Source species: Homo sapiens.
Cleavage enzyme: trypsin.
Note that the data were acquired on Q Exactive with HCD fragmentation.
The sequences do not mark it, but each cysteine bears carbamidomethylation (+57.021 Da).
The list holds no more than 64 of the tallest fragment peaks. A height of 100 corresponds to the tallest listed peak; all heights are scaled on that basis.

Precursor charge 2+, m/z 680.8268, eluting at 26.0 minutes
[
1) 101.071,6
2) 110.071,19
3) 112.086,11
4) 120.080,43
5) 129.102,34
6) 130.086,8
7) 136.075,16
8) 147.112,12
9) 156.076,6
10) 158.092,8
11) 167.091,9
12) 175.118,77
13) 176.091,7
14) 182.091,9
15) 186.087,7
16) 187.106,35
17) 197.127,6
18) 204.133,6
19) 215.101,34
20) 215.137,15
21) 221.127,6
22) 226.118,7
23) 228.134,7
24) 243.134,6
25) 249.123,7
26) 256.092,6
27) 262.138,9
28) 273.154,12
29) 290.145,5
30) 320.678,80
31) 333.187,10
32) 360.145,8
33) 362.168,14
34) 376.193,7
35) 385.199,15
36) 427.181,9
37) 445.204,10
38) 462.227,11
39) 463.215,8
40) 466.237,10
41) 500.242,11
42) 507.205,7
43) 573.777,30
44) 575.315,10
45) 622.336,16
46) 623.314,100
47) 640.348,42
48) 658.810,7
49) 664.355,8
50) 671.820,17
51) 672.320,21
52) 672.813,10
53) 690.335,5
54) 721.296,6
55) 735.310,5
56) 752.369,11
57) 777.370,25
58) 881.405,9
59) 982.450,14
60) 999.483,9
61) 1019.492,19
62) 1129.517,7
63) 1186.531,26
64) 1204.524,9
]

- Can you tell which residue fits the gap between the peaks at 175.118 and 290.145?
  Observed difference: 115.027. Matching residue: aspartate (D). Residue mass: 115.027.

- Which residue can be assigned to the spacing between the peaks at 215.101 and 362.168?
  The step is 147.067; phenylalanine (F) has residue mass 147.068 and matches it.

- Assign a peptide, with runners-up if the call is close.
  DVFTEEPPRDR, confident

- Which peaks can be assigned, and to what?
  112.086 immonium R-NH3
120.080 immonium F
158.092 y1-NH3
175.118 y1
187.106 a2
215.101 b2
221.127 int FT-CO
249.123 int FT
290.145 y2
320.678 y5^2
362.168 b3
376.193 y6-H2O^2
385.199 y6^2
445.204 b4-H2O
463.215 b4
466.237 int PPRD
500.242 y8^2
507.205 int FTEE
573.777 y9^2
622.336 y5-H2O
623.314 y10^2
640.348 y5
671.820 precursor-H2O^2
672.320 precursor-H2O^2+i
721.296 b6
752.369 y6-NH3
881.405 y7-NH3
982.450 y8-NH3
999.483 y8
1129.517 y9-NH3
1186.531 b10

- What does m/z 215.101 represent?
  Identity of m/z 215.101: b2 - the first 2 residues (DV), charge 1+.

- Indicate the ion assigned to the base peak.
  m/z 623.314 = y10^2; the last 10 residues (VFTEEPPRDR), charge 2+.